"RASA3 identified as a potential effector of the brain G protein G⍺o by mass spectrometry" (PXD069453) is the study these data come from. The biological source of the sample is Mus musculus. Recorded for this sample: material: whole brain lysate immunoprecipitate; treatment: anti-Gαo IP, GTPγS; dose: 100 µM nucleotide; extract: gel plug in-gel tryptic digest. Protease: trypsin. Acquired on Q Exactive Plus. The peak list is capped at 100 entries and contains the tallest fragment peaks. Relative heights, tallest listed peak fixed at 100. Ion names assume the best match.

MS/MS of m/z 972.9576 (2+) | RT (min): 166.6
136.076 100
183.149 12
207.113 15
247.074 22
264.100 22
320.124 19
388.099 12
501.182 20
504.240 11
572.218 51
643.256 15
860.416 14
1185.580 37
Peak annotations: {"y2": 264.100, "b3": 320.124, "b5": 504.240, "b8": 860.416, "b11": 1185.580, "y2-NH3": 247.074, "immonium Y": 136.076}
Proposed sequence: DGFLADQLDPIYVAYNM (good, 90%)
Elemental formula: C89H129N19O28S
Theoretical neutral mass: 1943.8975 Da
Mass error: +1.6 ppm
Explained intensity: 65%
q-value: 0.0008
Order not fixed by the main ion series: D1-F3, L4-A5, D6-L8, D9-I11, Y12-Y15, N16-M17